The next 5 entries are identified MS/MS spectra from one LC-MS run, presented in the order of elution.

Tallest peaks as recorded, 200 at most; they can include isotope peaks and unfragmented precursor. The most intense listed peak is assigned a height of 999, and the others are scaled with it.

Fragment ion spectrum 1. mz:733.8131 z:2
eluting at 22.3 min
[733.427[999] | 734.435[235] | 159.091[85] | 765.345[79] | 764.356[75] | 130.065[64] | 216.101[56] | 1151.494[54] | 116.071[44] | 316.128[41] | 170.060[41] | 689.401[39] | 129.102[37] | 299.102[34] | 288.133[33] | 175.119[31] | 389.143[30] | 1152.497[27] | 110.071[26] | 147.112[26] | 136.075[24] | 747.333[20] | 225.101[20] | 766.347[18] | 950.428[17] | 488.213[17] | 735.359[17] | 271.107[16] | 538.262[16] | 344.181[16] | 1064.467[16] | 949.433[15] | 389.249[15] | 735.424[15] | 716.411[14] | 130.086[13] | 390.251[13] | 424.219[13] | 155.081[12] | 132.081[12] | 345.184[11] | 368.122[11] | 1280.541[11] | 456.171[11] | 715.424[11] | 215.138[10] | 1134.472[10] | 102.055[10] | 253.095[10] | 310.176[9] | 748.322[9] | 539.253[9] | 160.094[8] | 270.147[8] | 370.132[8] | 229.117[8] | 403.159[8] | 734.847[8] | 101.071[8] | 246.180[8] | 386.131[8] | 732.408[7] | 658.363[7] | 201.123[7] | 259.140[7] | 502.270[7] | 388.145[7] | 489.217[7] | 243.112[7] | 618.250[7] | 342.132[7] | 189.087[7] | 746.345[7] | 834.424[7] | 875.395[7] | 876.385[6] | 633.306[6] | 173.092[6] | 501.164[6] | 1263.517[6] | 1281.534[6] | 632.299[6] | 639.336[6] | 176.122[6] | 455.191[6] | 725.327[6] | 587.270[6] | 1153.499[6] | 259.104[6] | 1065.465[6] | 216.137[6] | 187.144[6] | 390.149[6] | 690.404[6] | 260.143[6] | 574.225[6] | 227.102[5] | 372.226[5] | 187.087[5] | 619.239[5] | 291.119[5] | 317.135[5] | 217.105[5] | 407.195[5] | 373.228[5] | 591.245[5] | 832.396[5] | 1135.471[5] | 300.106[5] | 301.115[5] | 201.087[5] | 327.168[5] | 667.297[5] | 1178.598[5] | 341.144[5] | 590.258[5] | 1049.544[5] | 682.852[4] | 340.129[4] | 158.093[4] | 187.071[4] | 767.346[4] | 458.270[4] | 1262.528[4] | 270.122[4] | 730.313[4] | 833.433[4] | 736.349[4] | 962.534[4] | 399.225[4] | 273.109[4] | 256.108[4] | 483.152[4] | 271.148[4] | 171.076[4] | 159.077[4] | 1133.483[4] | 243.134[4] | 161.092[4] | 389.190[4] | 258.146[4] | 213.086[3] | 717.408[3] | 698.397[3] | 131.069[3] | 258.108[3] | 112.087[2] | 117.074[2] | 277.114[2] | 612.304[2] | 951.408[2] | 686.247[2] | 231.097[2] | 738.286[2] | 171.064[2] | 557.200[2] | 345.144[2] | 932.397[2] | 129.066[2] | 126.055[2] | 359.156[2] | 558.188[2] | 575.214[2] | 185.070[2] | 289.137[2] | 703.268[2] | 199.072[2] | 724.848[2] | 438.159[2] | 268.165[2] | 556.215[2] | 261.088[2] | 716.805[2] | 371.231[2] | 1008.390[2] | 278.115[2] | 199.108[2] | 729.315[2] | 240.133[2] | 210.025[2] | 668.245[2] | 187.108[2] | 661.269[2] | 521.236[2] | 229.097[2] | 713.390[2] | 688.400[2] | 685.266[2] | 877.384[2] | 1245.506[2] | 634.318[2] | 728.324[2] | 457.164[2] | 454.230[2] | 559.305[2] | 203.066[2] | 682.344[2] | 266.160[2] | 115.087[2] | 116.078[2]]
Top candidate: WESN[Deamidated]GQPENNYK
Reliability: 85%
Next best: WESNGQ[Deamidated]PENNYK, 15%
Error: +0.4 ppm
Assigned peaks for the first candidate: imm(Q) = 101.071; imm(E) = 102.055; y1-H2O = 129.102; y1-NH3 = 130.086; imm(Y) = 136.075; y1 = 147.112; imm(W) = 159.091; imm(W) M+1 = 160.094; a2 = 288.133; a2 M+1 = 289.137; internal-N[Deamidated]GQ = 301.115; y2 = 310.176; b2 = 316.128; b2 M+1 = 317.135; internal-PEN = 341.144; internal-SN[Deamidated]GQ = 388.145; b3 = 403.159; y3-NH3 = 407.195; y3 = 424.219; internal-PENN = 455.191; b4-NH3 = 501.164; y4-NH3 = 521.236; y4 = 538.262; b5-H2O = 557.200; b5-NH3 = 558.188; b5 = 575.214; internal-PENNY = 618.250; y5 = 667.297; b6-NH3 = 686.247; b6 = 703.268; y6-H2O = 746.345; y6-NH3 = 747.333; y6 = 764.356; y7-NH3 = 875.395; y8 = 949.433; y9 = 1064.467; y9 M+1 = 1065.465; y10-H2O = 1133.483; y10-NH3 = 1134.472; y10-NH3 M+1 = 1135.471; y10 = 1151.494; y10 M+1 = 1152.497; y10 M+2 = 1153.499; y11-H2O = 1262.528; y11-NH3 = 1263.517; y11 = 1280.541; y11 M+1 = 1281.534

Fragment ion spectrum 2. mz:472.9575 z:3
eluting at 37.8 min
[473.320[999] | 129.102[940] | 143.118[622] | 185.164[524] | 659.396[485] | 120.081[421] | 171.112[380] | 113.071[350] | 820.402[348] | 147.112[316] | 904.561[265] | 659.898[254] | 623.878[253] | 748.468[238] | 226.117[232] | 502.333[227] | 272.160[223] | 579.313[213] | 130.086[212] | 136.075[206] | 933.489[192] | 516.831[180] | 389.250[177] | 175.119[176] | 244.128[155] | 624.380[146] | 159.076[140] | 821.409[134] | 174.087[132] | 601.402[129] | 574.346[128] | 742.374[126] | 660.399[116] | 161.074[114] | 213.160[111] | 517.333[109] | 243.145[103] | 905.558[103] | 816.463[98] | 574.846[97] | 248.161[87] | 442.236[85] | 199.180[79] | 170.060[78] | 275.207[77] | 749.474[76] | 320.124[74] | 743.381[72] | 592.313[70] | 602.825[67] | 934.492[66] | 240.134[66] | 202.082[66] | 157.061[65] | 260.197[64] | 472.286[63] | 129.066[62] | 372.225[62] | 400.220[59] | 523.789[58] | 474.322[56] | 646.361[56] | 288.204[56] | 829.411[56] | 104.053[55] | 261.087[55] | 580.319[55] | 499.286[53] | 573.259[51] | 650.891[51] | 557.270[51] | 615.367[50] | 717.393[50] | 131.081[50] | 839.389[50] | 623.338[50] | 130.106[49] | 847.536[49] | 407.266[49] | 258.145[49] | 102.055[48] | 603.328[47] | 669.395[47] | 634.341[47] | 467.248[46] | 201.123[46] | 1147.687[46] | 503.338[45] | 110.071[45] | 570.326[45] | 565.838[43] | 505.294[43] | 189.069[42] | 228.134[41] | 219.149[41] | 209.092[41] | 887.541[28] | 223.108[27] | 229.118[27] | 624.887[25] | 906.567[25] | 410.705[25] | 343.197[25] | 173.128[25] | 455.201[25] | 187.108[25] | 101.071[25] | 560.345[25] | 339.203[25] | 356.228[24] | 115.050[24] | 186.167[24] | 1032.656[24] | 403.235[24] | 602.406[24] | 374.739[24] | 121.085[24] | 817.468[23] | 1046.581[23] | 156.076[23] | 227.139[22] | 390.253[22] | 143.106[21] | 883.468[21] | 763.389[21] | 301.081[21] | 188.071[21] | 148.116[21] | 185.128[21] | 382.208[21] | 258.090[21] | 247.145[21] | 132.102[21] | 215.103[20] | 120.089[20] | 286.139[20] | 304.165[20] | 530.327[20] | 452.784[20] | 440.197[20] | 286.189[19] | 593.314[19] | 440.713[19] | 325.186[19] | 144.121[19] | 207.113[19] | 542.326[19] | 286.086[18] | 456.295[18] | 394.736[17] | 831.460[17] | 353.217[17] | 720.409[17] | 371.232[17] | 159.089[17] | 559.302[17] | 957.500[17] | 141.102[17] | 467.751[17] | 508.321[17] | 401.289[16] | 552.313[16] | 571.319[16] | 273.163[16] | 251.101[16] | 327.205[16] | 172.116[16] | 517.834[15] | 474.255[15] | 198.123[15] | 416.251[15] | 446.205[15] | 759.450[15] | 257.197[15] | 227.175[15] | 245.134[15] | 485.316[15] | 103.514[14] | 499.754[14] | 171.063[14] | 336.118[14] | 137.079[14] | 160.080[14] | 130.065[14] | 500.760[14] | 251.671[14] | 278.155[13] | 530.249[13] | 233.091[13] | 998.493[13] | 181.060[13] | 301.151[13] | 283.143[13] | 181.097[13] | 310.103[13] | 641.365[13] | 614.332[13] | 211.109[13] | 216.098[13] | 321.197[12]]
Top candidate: VAVDKGVFVLNKK
Reliability: 99%
Error: +0.4 ppm | Species: Homo sapiens
Assigned peaks: imm(F) = 120.081; imm(F) M+1 = 121.085; y1-H2O = 129.102; y1-NH3 = 130.086; y1-H2O M+1 = 130.106; a2 = 143.118; a2 M+1 = 144.121; y1 = 147.112; y1 M+1 = 148.116; b2 = 171.112; b2 M+1 = 172.116; internal-VL-CO = 185.164; internal-VL-CO M+1 = 186.167; internal-VD-CO = 187.108; internal-VL = 213.160; internal-VD = 215.103; internal-VF-CO = 219.149; internal-LN = 228.134; internal-NK = 243.145; internal-DK = 244.128; internal-DK M+1 = 245.134; internal-VF = 247.145; y4 2+ = 251.671; y2-H2O = 257.197; y2 = 275.207; internal-AVD = 286.139; internal-DKG = 301.151; internal-GVF = 304.165; internal-VDK = 343.197; internal-LNK = 356.228; y3-NH3 = 372.225; y6 2+ = 374.739; y3 = 389.250; y3 M+1 = 390.253; b8-NH3 2+ = 400.220; internal-GVFV = 403.235; y8 2+ = 452.784; y4 = 502.333; y4 M+1 = 503.338; y9-NH3 2+ = 508.321; y9 2+ = 516.831; y9 2+ M+1 = 517.333; y9 2+ M+2 = 517.834; a6 = 542.326; b6-H2O = 552.313; y10-NH3 2+ = 565.838; b6 = 570.326; y10 2+ = 574.346; y10 2+ M+1 = 574.846; y5 = 601.402; y5 M+1 = 602.406; y11-NH3 2+ = 615.367; y11 2+ = 623.878; y11 2+ M+1 = 624.380; y11 2+ M+2 = 624.887; y12 2+ = 659.396; y12 2+ M+1 = 659.898; y12 2+ M+2 = 660.399; b7 = 669.395; y6 = 748.468; y6 M+1 = 749.474; b8 = 816.463; b8 M+1 = 817.468; y7 = 847.536; y8-NH3 = 887.541; y8 = 904.561; y8 M+1 = 905.558; y8 M+2 = 906.567; y9 = 1032.656; y10 = 1147.687

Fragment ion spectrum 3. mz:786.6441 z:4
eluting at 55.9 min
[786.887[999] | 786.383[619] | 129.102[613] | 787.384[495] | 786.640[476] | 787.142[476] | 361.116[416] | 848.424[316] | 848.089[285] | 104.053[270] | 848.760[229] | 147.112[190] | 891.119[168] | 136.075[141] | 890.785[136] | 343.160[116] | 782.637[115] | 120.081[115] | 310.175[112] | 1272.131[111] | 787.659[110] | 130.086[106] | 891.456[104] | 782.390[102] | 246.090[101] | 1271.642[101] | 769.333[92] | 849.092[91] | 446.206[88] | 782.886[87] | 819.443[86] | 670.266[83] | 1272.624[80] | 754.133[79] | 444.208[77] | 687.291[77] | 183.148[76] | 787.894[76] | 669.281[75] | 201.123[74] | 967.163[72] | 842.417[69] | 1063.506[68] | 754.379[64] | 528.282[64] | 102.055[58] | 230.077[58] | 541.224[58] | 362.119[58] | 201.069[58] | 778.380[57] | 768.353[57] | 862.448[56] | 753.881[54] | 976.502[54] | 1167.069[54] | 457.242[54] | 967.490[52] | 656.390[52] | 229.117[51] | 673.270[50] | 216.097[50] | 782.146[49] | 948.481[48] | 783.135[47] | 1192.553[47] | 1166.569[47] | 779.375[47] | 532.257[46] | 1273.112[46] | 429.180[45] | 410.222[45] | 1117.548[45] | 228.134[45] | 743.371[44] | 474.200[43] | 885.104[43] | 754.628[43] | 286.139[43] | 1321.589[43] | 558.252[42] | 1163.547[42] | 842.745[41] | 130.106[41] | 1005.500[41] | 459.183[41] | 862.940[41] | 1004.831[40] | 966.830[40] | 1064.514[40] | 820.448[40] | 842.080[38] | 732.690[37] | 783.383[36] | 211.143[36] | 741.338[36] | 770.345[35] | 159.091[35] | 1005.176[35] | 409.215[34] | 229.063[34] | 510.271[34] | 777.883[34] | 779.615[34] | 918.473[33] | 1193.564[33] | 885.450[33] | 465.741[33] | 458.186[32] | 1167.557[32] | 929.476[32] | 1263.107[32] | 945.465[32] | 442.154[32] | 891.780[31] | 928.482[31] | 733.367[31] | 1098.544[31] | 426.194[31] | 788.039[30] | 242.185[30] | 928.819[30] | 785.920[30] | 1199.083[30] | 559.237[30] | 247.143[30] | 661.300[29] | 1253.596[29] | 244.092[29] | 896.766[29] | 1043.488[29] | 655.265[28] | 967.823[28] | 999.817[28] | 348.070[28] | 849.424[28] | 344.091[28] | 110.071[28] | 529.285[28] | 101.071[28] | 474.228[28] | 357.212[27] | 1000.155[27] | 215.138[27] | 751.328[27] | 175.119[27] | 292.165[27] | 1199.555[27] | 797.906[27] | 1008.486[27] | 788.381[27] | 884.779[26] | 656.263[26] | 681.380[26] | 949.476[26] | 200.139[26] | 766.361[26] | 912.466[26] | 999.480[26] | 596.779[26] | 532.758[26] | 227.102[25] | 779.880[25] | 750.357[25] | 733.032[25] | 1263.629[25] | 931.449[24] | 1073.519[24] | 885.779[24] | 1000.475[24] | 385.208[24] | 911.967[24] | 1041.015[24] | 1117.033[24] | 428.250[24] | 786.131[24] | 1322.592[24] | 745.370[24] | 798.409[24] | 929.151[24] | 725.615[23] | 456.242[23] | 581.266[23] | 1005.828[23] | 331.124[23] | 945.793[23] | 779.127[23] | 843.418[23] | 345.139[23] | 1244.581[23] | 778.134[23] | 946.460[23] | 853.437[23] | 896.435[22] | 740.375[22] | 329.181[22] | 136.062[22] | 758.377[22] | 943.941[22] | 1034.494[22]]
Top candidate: MNDIKPIWQRPSKEVEEDEYKAFYK
Reliability: 99%
Error: +1.2 ppm | Species: Homo sapiens
Assigned peaks: imm(Q) = 101.071; imm(E) = 102.055; imm(M) = 104.053; imm(F) = 120.081; y1-H2O = 129.102; y1-NH3 = 130.086; y1-H2O M+1 = 130.106; imm(Y) = 136.075; y1 = 147.112; imm(W) = 159.091; internal-PI-CO = 183.148; internal-KA = 200.139; internal-DI-CO = 201.123; internal-PI = 211.143; b2-NH3 = 229.063; internal-DI = 229.117; internal-ND = 230.077; internal-IK = 242.185; b2 = 246.090; y2-H2O = 292.165; y2 = 310.175; internal-NDI = 343.160; b3-NH3 = 344.091; internal-DIK = 357.212; b3 = 361.116; b3 M+1 = 362.119; y6 2+ = 410.222; a4 = 446.206; y3 = 457.242; y7-H2O 2+ = 465.741; b4 = 474.200; y11 3+ = 474.228; y4-H2O = 510.271; y4 = 528.282; y4 M+1 = 529.285; y8 2+ = 532.257; y8 2+ M+1 = 532.758; y9 2+ = 596.779; y10 2+ = 661.300; internal-PIWQR = 681.380; b18 3+ = 732.690; y24 4+ = 753.881; y24 4+ M+1 = 754.133; y24 4+ M+2 = 754.379; y24 4+ M+3 = 754.628; prec-H2O 4+ = 782.146; prec-NH3 4+ = 782.390; prec-NH3 4+ M+1 = 782.637; prec-NH3 4+ M+2 = 782.886; prec-NH3 4+ M+3 = 783.135; prec 4+ = 786.640; prec 4+ M+1 = 786.887; prec 4+ M+2 = 787.142; y6 = 819.443; y6 M+1 = 820.448; y20 3+ = 848.089; y20 3+ M+1 = 848.424; y20 3+ M+2 = 848.760; y20 3+ M+3 = 849.092; b14-H2O 2+ = 853.437; b14 2+ = 862.448; y21 3+ = 890.785; y21 3+ M+1 = 891.119; y21 3+ M+2 = 891.456; b22 3+ = 896.435; b22 3+ M+1 = 896.766; y22 3+ = 928.482; y22 3+ M+1 = 928.819; y22 3+ M+2 = 929.151; y15 2+ = 931.449; b23 3+ = 945.465; b23 3+ M+1 = 945.793; y7 = 948.481; y23 3+ = 966.830; y23 3+ M+1 = 967.163; y23 3+ M+2 = 967.490; y23 3+ M+3 = 967.823; b16 2+ = 976.502; y24 3+ = 1004.831; b17 2+ = 1041.015; y8 = 1063.506; y8 M+1 = 1064.514; y17 2+ = 1073.519; b18 2+ = 1098.544; y18 2+ = 1166.569; y18 2+ M+1 = 1167.069; y9 = 1192.553; y9 M+1 = 1193.564; b20 2+ = 1244.581; y20-NH3 2+ = 1263.107; y20 2+ = 1271.642; y10 = 1321.589; y10 M+1 = 1322.592

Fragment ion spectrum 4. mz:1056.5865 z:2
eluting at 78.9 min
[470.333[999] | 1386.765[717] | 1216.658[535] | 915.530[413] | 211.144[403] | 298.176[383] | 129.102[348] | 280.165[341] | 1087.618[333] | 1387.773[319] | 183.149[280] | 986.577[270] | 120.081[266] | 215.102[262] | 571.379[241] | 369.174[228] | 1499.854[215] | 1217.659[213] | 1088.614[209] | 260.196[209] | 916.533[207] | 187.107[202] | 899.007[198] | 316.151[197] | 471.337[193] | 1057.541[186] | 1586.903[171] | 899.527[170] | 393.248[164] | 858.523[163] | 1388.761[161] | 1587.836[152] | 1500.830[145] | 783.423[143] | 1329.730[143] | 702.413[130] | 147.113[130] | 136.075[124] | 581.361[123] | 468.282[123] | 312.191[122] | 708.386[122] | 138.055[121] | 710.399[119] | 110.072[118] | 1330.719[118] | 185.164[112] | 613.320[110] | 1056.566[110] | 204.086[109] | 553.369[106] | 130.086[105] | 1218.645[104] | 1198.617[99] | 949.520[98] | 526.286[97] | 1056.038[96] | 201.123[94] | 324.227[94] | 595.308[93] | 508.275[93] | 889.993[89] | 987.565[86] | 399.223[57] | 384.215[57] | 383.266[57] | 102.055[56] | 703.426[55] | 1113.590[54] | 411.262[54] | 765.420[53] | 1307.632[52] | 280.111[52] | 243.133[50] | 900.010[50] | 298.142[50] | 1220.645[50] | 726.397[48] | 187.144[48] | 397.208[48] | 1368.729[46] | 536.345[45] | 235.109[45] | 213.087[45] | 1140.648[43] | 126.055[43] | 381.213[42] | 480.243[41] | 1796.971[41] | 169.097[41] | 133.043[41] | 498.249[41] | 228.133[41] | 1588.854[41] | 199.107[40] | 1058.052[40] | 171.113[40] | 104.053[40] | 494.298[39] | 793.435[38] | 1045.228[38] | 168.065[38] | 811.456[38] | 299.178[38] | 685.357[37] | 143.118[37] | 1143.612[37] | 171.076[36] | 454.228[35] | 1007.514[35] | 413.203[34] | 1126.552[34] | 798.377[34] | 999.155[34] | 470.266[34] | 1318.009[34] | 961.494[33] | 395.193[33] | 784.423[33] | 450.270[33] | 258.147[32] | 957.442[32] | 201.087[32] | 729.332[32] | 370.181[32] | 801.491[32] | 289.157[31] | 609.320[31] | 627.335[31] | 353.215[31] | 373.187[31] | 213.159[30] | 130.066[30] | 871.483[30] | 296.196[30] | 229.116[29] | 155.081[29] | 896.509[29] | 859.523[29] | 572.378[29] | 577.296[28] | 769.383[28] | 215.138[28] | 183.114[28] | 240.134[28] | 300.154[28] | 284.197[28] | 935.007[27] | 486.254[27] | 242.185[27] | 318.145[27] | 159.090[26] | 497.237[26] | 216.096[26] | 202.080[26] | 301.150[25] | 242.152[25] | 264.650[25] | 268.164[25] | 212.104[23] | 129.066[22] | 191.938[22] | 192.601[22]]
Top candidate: DVTPLSLGIETAGGVMTPLIK
Reliability: 99%
Error: +1.7 ppm | Species: Homo sapiens
Assigned peaks: imm(E) = 102.055; imm(M) = 104.053; internal-AG = 129.066; y1-H2O = 129.102; y1-NH3 = 130.086; internal-LG-CO = 143.118; y1 = 147.113; internal-LG = 171.113; internal-VT-H2O = 183.114; internal-PL-CO = 183.149; a2 = 187.107; internal-TP = 199.107; internal-VT = 201.123; internal-PL = 211.144; b2 = 215.102; internal-IE-CO = 215.138; y2-H2O = 242.185; internal-IE = 243.133; y2 = 260.196; internal-VTP-H2O = 280.165; internal-LGI = 284.197; b3-H2O = 298.142; internal-VTP = 298.176; internal-VTP M+1 = 299.178; internal-GIE = 300.154; internal-TPL = 312.191; b3 = 316.151; internal-PLI = 324.227; b4-H2O = 395.193; internal-TPLS = 399.223; internal-VTPL = 411.262; b4 = 413.203; internal-PLSLG = 468.282; y4 = 470.333; y4 M+1 = 471.337; b5-H2O = 508.275; b5 = 526.286; y5-H2O = 553.369; y5 = 571.379; y5 M+1 = 572.378; internal-PLSLGI = 581.361; b6-H2O = 595.308; b6 = 613.320; y6 = 702.413; b7-H2O = 708.386; b7 = 726.397; b8-H2O = 765.420; b8 = 783.423; b8 M+1 = 784.423; y7 = 801.491; y8 = 858.523; y8 M+1 = 859.523; y18-H2O 2+ = 889.993; b9 = 896.509; y18 2+ = 899.007; y9 = 915.530; y9 M+1 = 916.533; y10 = 986.577; y11 = 1087.618; y11 M+1 = 1088.614; y12 = 1216.658; y12 M+1 = 1217.659; y13 = 1329.730; y14 = 1386.765; y14 M+1 = 1387.773; y15 = 1499.854

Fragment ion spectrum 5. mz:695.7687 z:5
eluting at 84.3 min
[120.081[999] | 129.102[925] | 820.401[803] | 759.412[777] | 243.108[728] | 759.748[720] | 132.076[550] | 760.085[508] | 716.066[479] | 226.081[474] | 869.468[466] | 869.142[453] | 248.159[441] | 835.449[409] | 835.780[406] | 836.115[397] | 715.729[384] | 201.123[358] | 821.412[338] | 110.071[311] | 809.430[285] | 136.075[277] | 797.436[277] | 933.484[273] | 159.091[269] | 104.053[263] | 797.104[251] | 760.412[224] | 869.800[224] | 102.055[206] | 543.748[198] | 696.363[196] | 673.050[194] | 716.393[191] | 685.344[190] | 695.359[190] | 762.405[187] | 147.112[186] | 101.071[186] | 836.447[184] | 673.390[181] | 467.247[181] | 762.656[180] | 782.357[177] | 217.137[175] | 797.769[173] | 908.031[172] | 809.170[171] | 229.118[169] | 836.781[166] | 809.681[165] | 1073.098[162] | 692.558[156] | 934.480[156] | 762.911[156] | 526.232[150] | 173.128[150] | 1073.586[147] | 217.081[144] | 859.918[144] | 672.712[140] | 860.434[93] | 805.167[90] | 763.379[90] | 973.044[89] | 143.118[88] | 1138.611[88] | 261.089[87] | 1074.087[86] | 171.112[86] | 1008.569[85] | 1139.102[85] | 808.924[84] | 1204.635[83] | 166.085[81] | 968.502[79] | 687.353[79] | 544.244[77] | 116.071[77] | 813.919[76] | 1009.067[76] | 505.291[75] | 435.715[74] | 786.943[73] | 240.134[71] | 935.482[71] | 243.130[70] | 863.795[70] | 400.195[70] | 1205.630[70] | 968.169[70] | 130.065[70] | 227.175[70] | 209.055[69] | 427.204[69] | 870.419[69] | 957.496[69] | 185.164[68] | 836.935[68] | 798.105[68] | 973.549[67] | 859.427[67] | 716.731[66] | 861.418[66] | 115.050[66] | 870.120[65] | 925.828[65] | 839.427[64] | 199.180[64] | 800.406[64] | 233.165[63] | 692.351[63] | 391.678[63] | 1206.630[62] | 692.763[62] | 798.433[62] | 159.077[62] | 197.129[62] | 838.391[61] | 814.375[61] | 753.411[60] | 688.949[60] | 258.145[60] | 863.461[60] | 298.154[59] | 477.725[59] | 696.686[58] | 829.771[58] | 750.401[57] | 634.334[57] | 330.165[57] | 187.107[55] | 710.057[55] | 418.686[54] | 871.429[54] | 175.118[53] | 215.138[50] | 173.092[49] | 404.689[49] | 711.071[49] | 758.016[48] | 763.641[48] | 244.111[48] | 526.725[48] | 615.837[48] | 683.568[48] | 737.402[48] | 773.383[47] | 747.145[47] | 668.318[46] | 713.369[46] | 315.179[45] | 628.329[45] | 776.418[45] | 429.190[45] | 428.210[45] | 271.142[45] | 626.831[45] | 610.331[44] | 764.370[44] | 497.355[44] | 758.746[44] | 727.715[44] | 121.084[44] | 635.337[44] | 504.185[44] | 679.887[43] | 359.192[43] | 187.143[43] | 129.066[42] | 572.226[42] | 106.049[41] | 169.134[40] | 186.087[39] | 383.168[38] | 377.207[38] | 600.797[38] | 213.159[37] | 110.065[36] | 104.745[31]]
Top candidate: NQWKQNATDIMEAMLKRLVSALIGEEKETK
Reliability: 99%
Error: +1.7 ppm | Species: Homo sapiens
Assigned peaks: imm(Q) = 101.071; imm(E) = 102.055; imm(M) = 104.053; y2-NH3 2+ = 116.071; y1-H2O = 129.102; internal-IG-CO = 143.118; y1 = 147.112; internal-SA = 159.077; imm(W) = 159.091; internal-IG = 171.112; internal-AT = 173.092; internal-LV-CO = 185.164; internal-NA = 186.087; internal-VS = 187.107; internal-LI-CO = 199.180; internal-DI-CO = 201.123; internal-LV = 213.159; internal-TD = 217.081; b2-NH3 = 226.081; internal-LI = 227.175; internal-DI = 229.118; internal-EK-H2O = 240.134; b2 = 243.108; b2 M+1 = 244.111; y2 = 248.159; internal-EK = 258.145; internal-ME = 261.089; internal-WK = 315.179; internal-TDI = 330.165; y3-H2O = 359.192; y3 = 377.207; b6-NH3 2+ = 391.678; b6 2+ = 400.195; b7-NH3 2+ = 427.204; b3 = 429.190; b7 2+ = 435.715; y8 2+ = 467.247; b8-NH3 2+ = 477.725; internal-KRLV = 497.355; y4 = 505.291; b9 2+ = 543.748; b9 2+ M+1 = 544.244; y5 = 634.334; y5 M+1 = 635.337; b5-NH3 = 668.318; y18 3+ = 672.712; y18 3+ M+1 = 673.050; y18 3+ M+2 = 673.390; b5 = 685.344; prec-NH3 5+ = 692.351; prec-NH3 5+ M+1 = 692.558; prec-NH3 5+ M+2 = 692.763; y19 3+ = 715.729; y19 3+ M+1 = 716.066; y20 3+ = 759.412; y20 3+ M+1 = 759.748; y20 3+ M+2 = 760.085; y6 = 763.379; b6-NH3 = 782.357; y14 2+ = 786.943; y21 3+ = 797.104; y21 3+ M+1 = 797.436; y21 3+ M+2 = 797.769; y21 3+ M+3 = 798.105; y7 = 820.401; y7 M+1 = 821.412; y22 3+ = 835.449; y22 3+ M+1 = 835.780; y22 3+ M+2 = 836.115; y22 3+ M+3 = 836.447; y23 3+ = 869.142; b7 = 870.419; b7 M+1 = 871.429; y8 = 933.484; y8 M+1 = 934.480; y8 M+2 = 935.482; y17 2+ = 973.044; y17 2+ M+1 = 973.549; y18 2+ = 1008.569; y18 2+ M+1 = 1009.067; y19 2+ = 1073.098; y20 2+ = 1138.611; y11 = 1204.635; y11 M+1 = 1205.630; y11 M+2 = 1206.630

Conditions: Sample from Homo sapiens. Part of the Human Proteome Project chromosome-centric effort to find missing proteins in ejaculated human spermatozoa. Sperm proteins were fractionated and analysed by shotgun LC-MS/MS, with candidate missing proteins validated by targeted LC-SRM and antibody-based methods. Recorded for this sample: material: ejaculated spermatozoa. The method of fragmentation was HCD.